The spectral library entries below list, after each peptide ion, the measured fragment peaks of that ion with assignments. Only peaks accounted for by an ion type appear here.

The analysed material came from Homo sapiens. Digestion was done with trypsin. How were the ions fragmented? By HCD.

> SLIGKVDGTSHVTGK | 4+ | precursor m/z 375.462
(110.0720 | 85) [H immonium]
(129.1030 | 405) [y1-18]
(130.0871 | 39) [y1-17]
(143.1187 | 17) [int IG-28]
(147.1133 | 58) [y1]
(171.1135 | 19) [int IG]
(173.1292 | 999) [a2]
(186.1244 | 244) [y2-18]
(187.1087 | 18) [y2-17]
(201.1241 | 150) [b2]
(204.1359 | 54) [y2]
(215.1034 | 18) [int VD]
(271.1593 | 48) [y5^2]
(285.1923 | 41) [int GKV]
(305.1831 | 132) [y3]
(314.6756 | 34) [y6^2]
(384.7034 | 17) [y8-18^2]
(393.7102 | 75) [y8^2]
(395.8805 | 206) [y12^3]
(398.2776 | 35) [int IGKV]
(400.2193 | 36) [int GKVD]
(404.2519 | 99) [y4]
(433.5755 | 303) [y13^3]
(442.2192 | 31) [y9-18^2]
(451.2237 | 120) [y9^2]
(491.7513 | 44) [y10-18^2]
(500.7573 | 110) [y10^2]
(541.3092 | 50) [y5]
(564.8055 | 46) [y11^2]
(584.3101 | 39) [y12-18^2]
(584.8121 | 43) [y12-18^2 M+1]
(593.3171 | 242) [y12^2]
(628.3448 | 73) [y6]
(786.4129 | 93) [y8]
(883.4353 | 17) [y9-18]
(901.4384 | 167) [y9]
(1000.5077 | 84) [y10]
Certainty: very high, 99%

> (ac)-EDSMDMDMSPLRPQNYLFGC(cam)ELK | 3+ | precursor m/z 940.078
(102.0549 | 159) [E immonium]
(104.0529 | 198) [M immonium]
(120.0806 | 344) [F immonium]
(129.1018 | 173) [y1-18]
(130.0857 | 77) [y1-17]
(133.0427 | 81) [C(cam) immonium]
(136.0753 | 205) [Y immonium]
(144.0651 | 157) [a1]
(147.1124 | 147) [y1]
(172.0598 | 666) [b1]
(175.0705 | 167) [int DS-28]
(203.0650 | 143) [int DS]
(219.0787 | 103) [int SM]
(247.0736 | 115) [int MD]
(260.1954 | 198) [y2]
(287.0866 | 456) [b2]
(316.0937 | 106) [int DSM-18]
(334.1047 | 256) [int DSM]
(346.1232 | 261) [a3]
(356.1074 | 795) [b3-18]
(367.2423 | 139) [int PLR]
(374.1180 | 780) [b3]
(449.1317 | 575) [int DSMD]
(454.2756 | 85) [int SPLR]
(487.1480 | 295) [b4-18]
(493.1422 | 112) [int MDMD]
(505.1579 | 230) [b4]
(602.1726 | 111) [b5-18]
(606.2893 | 257) [y5]
(620.1841 | 398) [b5]
(753.3557 | 228) [y6]
(762.8831 | 194) [y12^2]
(866.2500 | 75) [b7]
(866.4406 | 148) [y7]
(867.9504 | 937) [y14^2]
(911.4657 | 738) [y15^2]
(976.9876 | 521) [y16^2]
(1029.5021 | 81) [y8]
(1034.5037 | 611) [y17^2]
(1100.0198 | 475) [y18^2]
(1157.5360 | 643) [y19^2]
(1158.0364 | 999) [y19^2 M+1]
(1223.0577 | 167) [y20^2]
(1368.6564 | 321) [y11]
(1450.5497 | 99) [b12]
Certainty: very high, 99%

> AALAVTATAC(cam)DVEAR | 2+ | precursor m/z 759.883
(115.0859 | 24) [a2]
(143.0814 | 54) [b2]
(143.1174 | 30) [int AV-28]
(157.1335 | 41) [int AL-28]
(158.0918 | 26) [y1-17]
(171.1123 | 31) [int AV]
(173.0913 | 24) [int TA]
(175.1187 | 171) [y1]
(185.1283 | 94) [int AL]
(228.1703 | 21) [a3]
(244.1285 | 30) [int ATA]
(246.1560 | 147) [y2]
(254.1496 | 32) [int AVT-18]
(256.1653 | 569) [b3]
(272.1596 | 39) [int AVT]
(299.2076 | 106) [a4]
(327.2023 | 379) [b4]
(355.2339 | 60) [int ALAV]
(375.1331 | 19) [int C(cam)DV]
(375.1989 | 39) [y3]
(385.2452 | 23) [int LAVT]
(398.2753 | 60) [a5]
(426.2687 | 45) [b5]
(474.2661 | 189) [y4]
(589.2914 | 49) [y5]
(749.3237 | 156) [y6]
(820.3603 | 220) [y7]
(921.4082 | 391) [y8]
(974.4335 | 40) [y9-18]
(992.4454 | 346) [y9]
(1075.4808 | 86) [y10-18]
(1093.4924 | 999) [y10]
(1174.5507 | 49) [y11-18]
(1192.5605 | 404) [y11]
(1245.5930 | 21) [y12-18]
(1263.5991 | 195) [y12]
Certainty: very high, 99%

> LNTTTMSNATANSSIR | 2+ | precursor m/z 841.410
(158.0921 | 103) [y1-17]
(175.1190 | 634) [y1]
(183.1124 | 185) [int SI-18]
(198.0867 | 91) [int NT-18]
(201.1230 | 96) [int SI]
(216.0976 | 172) [int NT]
(228.1340 | 605) [b2]
(311.1724 | 164) [b3-18]
(329.1819 | 90) [b3]
(462.2634 | 107) [y4]
(576.3068 | 248) [y5]
(647.3472 | 309) [y6]
(677.3193 | 91) [y13^2]
(748.3943 | 451) [y7]
(819.4289 | 337) [y8]
(916.4523 | 176) [y9-17]
(933.4695 | 364) [y9]
(1003.4739 | 87) [y10-17]
(1020.5073 | 999) [y10]
(1151.5380 | 550) [y11]
(1252.5952 | 586) [y12]
(1353.6340 | 355) [y13]
(1454.6879 | 88) [y14]
Certainty: very high, 99%

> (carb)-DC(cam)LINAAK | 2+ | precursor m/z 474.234
(129.1024 | 524) [y1-18]
(130.0864 | 227) [y1-17]
(131.0453 | 195) [a1]
(133.0431 | 349) [C(cam) immonium]
(147.1131 | 889) [y1]
(159.0403 | 196) [b1]
(200.1392 | 57) [y2-18]
(218.1501 | 306) [y2]
(257.1244 | 128) [int NAA]
(289.1873 | 370) [y3]
(299.1718 | 343) [int INA]
(319.0710 | 424) [b2]
(341.2184 | 157) [int LIN]
(370.2090 | 149) [int INAA]
(386.2035 | 164) [y4-17]
(403.2303 | 699) [y4]
(412.2558 | 103) [int LINA]
(432.1559 | 50) [b3]
(499.2886 | 58) [y5-17]
(516.3143 | 999) [y5]
(629.3987 | 557) [y6]
(789.4281 | 130) [y7]
Certainty: very high, 99%